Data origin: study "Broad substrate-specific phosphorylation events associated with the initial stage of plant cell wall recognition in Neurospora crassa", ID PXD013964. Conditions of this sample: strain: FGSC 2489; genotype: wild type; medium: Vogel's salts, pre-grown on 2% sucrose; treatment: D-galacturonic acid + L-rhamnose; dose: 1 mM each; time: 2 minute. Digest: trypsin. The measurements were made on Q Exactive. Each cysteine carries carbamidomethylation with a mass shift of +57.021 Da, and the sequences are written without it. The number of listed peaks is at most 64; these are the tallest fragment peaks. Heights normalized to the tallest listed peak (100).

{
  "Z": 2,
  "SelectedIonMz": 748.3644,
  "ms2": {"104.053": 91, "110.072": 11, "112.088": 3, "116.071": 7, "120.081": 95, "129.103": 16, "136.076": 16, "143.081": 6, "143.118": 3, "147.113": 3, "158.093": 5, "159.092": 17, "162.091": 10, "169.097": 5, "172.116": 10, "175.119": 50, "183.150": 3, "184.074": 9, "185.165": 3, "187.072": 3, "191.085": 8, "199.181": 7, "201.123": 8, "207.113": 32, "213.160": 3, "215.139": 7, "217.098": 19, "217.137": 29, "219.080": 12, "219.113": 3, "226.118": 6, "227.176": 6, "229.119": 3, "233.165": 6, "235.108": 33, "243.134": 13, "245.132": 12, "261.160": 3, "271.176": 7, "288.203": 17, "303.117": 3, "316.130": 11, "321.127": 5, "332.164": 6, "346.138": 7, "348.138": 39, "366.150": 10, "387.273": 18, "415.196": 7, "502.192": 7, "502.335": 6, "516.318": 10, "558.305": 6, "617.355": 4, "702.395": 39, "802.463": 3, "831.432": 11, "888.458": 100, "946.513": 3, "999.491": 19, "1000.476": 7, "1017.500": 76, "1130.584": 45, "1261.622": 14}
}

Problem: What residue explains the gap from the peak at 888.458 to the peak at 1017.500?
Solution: Peak-to-peak difference 129.042; matches glutamate (E), residue mass 129.043.

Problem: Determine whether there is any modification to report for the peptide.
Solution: Modifications to report: none.

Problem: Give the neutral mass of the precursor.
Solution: By the relation M = (m/z − 1.00728) × 2, M is 1494.714 Da.

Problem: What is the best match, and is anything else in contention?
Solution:
1. FSMLEGEWEVLR: confident

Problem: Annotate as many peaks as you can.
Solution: 104.053 is immonium M; 112.088 is immonium R-NH3; 120.081 is immonium F; 158.093 is y1-NH3; 159.092 is immonium W; 175.119 is y1; 185.165 is internal VL-CO; 187.072 is internal EG; 191.085 is internal SM-CO; 201.123 is internal EV-CO; 207.113 is a2; 213.160 is internal VL; 215.139 is internal LE-CO; 217.098 is b2-H2O; 217.137 is internal ML-CO; 219.080 is internal SM; 229.119 is internal EV; 235.108 is b2; 243.134 is internal LE; 245.132 is internal ML; 271.176 is y2-NH3; 288.203 is y2; 316.130 is internal EW; 332.164 is internal SML; 348.138 is b3-H2O; 366.150 is b3; 387.273 is y3; 415.196 is internal WEV; 502.192 is internal EGEW; 516.318 is y4; 702.395 is y5; 831.432 is y6; 888.458 is y7; 999.491 is y8-H2O; 1000.476 is y8-NH3; 1017.500 is y8; 1130.584 is y9; 1261.622 is y10

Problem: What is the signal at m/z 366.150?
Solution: Assignment for m/z 366.150: b3, i.e. the first 3 residues (FSM), charge 1+.

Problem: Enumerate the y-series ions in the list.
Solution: y1, y2, y3, y4, y5, y6, y7, y8, y9 and y10.

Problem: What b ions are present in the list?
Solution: b2 and b3.